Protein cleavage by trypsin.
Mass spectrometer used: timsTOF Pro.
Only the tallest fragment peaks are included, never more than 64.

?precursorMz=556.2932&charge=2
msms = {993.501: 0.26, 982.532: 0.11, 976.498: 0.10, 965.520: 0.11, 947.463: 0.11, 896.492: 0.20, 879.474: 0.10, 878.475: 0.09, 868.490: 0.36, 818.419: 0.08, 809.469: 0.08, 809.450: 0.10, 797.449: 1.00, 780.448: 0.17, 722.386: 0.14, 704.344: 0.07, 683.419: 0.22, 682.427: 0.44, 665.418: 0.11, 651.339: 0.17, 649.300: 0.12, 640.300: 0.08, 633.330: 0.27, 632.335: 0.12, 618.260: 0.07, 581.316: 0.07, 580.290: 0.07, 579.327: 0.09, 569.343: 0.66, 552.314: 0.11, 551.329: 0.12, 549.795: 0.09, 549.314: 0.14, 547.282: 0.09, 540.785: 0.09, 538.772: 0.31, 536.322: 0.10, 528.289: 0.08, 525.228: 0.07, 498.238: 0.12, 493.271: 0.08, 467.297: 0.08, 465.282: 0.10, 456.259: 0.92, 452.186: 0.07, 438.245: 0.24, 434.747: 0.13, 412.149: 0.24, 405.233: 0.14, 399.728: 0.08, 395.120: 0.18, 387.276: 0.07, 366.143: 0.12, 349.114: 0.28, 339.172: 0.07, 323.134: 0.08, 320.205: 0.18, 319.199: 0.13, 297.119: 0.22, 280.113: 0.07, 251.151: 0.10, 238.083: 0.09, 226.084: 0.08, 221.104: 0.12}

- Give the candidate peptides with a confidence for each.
  ENADLIHTAK
Posterior probability: 99%

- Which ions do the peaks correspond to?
  226.084: b2-H2O, 251.151: internal IH, 297.119: b3-H2O, 319.199: y3, 412.149: b4-H2O, 434.747: y8++, 438.245: y4-H2O, 456.259: y4, 465.282: internal LIHT, 525.228: b5-H2O, 547.282: precursor-H2O++, 551.329: y5-H2O, 552.314: y5-NH3, 569.343: y5, 682.427: y6, 797.449: y7, 868.490: y8, 947.463: b9-H2O, 982.532: y9

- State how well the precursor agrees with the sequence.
  The mass error is +4.4 ppm, as the calculated m/z is 556.2907.

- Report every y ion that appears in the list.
  y3, y4, y5, y6, y7, y8 and y9.